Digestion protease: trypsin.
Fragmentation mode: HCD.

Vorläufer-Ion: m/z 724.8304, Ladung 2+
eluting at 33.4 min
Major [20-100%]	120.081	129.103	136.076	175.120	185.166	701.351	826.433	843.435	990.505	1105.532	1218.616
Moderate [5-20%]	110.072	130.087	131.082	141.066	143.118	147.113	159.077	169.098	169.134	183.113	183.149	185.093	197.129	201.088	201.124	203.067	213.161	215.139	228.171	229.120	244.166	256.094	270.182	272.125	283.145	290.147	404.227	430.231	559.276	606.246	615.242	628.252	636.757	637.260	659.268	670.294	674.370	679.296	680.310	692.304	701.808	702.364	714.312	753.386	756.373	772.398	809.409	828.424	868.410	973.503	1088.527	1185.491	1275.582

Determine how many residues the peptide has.
The peptide has 14 residues.

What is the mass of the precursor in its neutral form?
A neutral mass of 1447.646 Da follows from (m/z − 1.00728) × 2.

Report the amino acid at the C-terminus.
It is lysine (K).

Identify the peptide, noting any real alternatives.
1) ASDSDFPAVEGPEK | high, 99%

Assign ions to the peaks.
y1-18 (129.103); y8 (826.433); imm. F (120.081); y1 (147.113); y4 (430.231); y9 (973.503); b2 (159.077); y1-17 (130.087); y5 (559.276); a2 (131.082); y8-17 (809.409); b3-18 (256.094); y10 (1088.527); b2-18 (141.066); y13-18^2+ (680.310)

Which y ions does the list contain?
y1, y4, y5, y8, y9 and y10.

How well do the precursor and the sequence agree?
By calculation the m/z is 724.8306, which means an error of -0.3 ppm.